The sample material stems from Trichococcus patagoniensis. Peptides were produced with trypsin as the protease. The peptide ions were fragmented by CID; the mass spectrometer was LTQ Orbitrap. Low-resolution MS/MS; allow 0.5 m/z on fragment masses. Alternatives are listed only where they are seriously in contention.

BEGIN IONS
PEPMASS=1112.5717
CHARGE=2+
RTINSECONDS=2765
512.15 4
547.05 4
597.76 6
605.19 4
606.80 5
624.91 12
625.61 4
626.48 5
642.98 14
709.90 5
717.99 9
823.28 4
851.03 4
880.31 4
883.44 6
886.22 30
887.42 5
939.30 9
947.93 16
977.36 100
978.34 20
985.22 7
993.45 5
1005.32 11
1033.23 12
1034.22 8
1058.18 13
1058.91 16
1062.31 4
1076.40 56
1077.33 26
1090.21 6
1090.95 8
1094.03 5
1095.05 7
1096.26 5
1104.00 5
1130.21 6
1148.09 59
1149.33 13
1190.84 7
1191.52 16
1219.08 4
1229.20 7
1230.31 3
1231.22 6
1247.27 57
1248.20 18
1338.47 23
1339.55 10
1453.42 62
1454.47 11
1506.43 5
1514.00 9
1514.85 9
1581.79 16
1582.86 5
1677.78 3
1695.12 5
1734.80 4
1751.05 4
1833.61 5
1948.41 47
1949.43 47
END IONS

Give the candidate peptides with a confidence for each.
* TLDEALKDFDVPGIYGVDTR	near certain, 99%

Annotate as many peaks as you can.
547.05 [y5+], 823.28 [y7+], 880.31 [y8+], 977.36 [y9+], 1076.40 [y10+], 1191.52 [y11+], 1338.47 [y12+], 1453.42 [y13+], 1581.79 [y14+], 883.44 [y16++], 947.93 [y17++], 642.98 [b6+], 886.22 [b8+], 1033.23 [b9+], 1148.09 [b10+], 1247.27 [b11+], 1734.80 [b16+], 1833.61 [b17+], 512.15 [b5-H2O+], 1130.21 [b10-H2O+], 1005.32 [a9+ or y18++], 887.42 [b8+ iso1], 978.34 [y9+ iso1], 1034.22 [b9+ iso1], 1077.33 [y10+ iso1], 1248.20 [b11+ iso1], 1339.55 [y12+ iso1], 1454.47 [y13+ iso1], 1582.86 [y14+ iso1]

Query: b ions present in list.
b6, b8, b9, b10, b11, b16 and b17.

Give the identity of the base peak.
m/z 977.36 is assigned as y9+, that is, the last 9 residues (PGIYGVDTR), charge 1+.